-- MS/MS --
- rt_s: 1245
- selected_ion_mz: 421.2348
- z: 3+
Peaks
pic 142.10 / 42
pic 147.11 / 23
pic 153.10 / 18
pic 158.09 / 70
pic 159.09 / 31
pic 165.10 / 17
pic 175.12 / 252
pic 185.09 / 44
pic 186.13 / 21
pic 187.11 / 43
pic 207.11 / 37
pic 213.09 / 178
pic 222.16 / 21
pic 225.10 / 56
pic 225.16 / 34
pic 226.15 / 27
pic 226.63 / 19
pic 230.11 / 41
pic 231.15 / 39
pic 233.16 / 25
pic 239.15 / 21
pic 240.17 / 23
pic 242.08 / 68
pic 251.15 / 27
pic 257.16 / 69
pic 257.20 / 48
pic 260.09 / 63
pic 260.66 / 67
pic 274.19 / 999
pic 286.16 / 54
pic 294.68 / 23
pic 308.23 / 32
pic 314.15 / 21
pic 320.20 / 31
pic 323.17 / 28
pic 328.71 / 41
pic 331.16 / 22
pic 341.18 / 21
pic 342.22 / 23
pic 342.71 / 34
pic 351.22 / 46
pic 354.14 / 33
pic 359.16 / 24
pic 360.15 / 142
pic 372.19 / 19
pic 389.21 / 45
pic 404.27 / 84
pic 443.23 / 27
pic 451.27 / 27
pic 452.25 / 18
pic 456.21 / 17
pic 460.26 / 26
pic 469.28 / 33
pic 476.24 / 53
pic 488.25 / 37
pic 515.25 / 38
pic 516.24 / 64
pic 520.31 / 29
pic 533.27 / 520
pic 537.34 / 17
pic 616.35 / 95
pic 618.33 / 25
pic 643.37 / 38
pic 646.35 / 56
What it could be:
1. KKPDFIGSDVR (confident, 99%)
Modifications: none; Formula: C56H92N16O17; Mass error: -0.1 ppm; Bonds covered: 8 of 10; Protein: mitochondrial processing peptidase (MMYC01_208510, A0A175VUV3); Protein positions: 261-271; Protein's organism: Madurella mycetomatis; Residues the ladder does not order: P3-D4
Ion assignments: 175.12 y1 +R; 274.19 y2 +V; 389.21 y3 +D; 476.24 y4 +S; 533.27 y5 +G; 646.35 y6 +I; 257.20 b2 +KK; 469.28 b4 +PD; 616.35 b5 +F; 158.09 y1-NH3; 257.16 y2-NH3; 372.19 y3-NH3; 230.11 y4-NH3++; 515.25 y5-H2O; 516.24 y5-NH3; 240.17 b2-NH3; 451.27 b4-H2O; 452.25 b4-NH3; 226.63 b4-NH3++; 185.09 internal-PD-CO; 213.09 internal-PD; 226.15 internal-KP; 242.08 internal-GSD-H2O; 260.09 internal-GSD; 341.18 internal-KPD; 360.15 internal-PDF; 488.25 internal-KPDF

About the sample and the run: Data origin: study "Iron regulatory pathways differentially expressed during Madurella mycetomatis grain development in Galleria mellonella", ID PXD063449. Organism(s): Madurella mycetomatis. Mycelia grown 7 days in iron-deplete medium, ground in liquid nitrogen, SDS lysis, FASP tryptic digest; 250 ng peptides on Dionex RSLCnano with Q Exactive, 2 h 13 min gradient, Top15 DDA; Proteome Discoverer search. Recorded for this sample: strain: MM55; material: mycelia; treatment: iron limitation; time: 7 days; medium: iron-deplete yeast nitrogen base with glucose and glutamine, pH 6.5; extract: SDS lysate, FASP tryptic digest. Proteolysis: trypsin. MS instrument: Q Exactive | fragmentation: HCD.